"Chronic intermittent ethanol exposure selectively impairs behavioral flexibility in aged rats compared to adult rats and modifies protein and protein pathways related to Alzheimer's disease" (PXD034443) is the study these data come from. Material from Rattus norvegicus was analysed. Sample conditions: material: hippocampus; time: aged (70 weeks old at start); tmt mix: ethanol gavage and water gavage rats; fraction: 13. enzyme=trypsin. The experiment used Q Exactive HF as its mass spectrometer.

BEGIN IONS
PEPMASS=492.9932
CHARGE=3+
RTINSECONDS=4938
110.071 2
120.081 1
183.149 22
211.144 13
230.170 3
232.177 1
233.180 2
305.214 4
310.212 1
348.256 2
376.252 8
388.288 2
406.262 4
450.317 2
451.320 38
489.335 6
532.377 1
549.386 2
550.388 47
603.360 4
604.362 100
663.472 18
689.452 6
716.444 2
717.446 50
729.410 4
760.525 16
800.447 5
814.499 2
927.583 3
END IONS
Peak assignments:
183.15  IP-28 internal
211.14  IP internal
305.21  cleaved tag
310.21  PLV internal
348.26  a1
376.25  b1
451.32  y1
489.34  b2
532.38  y2-18
550.39  y2
604.36  b3
663.47  y3
689.45  a4
717.45  b4
760.53  y4
814.50  b5
927.58  b6
Top candidate: [+304.2071]-ALDIPLVK[+304.2071]
Conf.: 99%
Lower-ranked matches: none
Modified residues: a TMTpro tag on the N-terminus and a TMTpro tag on K8
Monoisotopic mass: 1475.9572 Da
Mass error: +0.4 ppm
Cleavages seen: 7 of 7
Observed mass: 1475.958 Da
Order not shown by the fragments: none